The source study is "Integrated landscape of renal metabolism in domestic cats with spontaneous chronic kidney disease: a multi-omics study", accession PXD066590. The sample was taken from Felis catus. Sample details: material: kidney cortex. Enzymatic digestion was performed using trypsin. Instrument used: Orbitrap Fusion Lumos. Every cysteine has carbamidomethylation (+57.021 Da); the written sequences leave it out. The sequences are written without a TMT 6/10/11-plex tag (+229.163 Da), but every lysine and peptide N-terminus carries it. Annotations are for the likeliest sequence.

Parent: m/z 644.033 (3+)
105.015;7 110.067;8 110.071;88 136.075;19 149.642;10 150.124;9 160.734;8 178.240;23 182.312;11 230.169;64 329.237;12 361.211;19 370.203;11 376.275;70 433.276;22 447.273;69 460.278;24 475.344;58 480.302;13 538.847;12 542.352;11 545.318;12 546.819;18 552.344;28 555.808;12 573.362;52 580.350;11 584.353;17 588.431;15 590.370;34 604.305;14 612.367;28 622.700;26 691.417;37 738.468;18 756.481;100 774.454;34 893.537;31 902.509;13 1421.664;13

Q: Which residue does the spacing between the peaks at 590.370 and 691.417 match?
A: Measured gap 101.047 versus residue mass 101.048: a match to threonine (T).

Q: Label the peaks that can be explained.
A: 376.275: y1 | 475.344: y2 | 590.370: y3 | 691.417: y4 | 542.352: b3 | 756.481: b5 | 893.537: b6 | 447.273: b6^2+ | 546.819: b8^2+ | 774.454: y5-CH4SO | 902.509: y6-CH4SO | 738.468: b5-H2O | 622.700: precursor-CH4SO^3+ | 110.071: immonium H | 230.169: whole tag

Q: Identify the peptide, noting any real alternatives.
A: QIATLHAQM(+15.99)TDVK - secure

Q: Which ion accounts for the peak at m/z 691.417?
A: Ion: y4. m/z: 691.417. Corresponds to the last 4 residues (TDVK), charge 1+.

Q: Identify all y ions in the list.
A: y1, y2, y3 and y4.